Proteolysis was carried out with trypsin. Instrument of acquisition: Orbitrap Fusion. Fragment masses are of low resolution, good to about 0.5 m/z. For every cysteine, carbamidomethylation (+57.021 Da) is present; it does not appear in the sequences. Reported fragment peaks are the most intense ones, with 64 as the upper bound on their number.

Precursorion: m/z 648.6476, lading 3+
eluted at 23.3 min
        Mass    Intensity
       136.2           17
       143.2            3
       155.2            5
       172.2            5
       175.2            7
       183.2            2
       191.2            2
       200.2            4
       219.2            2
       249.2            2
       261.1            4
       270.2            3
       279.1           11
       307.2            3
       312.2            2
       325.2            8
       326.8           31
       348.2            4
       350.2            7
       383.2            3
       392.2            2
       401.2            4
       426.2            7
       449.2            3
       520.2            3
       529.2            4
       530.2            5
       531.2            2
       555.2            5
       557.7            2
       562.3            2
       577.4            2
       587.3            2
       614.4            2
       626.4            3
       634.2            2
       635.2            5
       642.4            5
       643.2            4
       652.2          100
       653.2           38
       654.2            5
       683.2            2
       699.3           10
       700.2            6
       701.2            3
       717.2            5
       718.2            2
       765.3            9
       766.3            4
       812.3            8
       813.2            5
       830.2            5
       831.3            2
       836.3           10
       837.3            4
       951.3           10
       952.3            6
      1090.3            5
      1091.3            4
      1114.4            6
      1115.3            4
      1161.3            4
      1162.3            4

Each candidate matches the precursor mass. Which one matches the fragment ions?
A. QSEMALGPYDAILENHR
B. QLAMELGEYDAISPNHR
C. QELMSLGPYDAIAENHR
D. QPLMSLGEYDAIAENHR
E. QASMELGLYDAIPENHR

Option: E; peptide: QASMELGLYDAIPENHR. Matched b and y ions by option: 8 for A, 3 for B, 5 for C, 6 for D and 18 for E.

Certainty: confident
Explained peaks: y5 (652.2); y5 13C (653.2); y5^2+ (326.8); Imm-Y (136.2); y8 (951.3); y12^2+ or b7-H2O (699.3); y7 (836.3); y6 (765.3); b8-H2O (812.3); y3 (426.2); y8 13C (952.3); y9 (1114.4); b7 (717.2); b8 (830.2); y4 (555.2); y7 13C (837.3); y6 13C (766.3); y9 13C (1115.3); b5-H2O (529.2); b7 13C (718.2); y10^2+ (614.4); b8 13C (831.3); y9^2+ (557.7)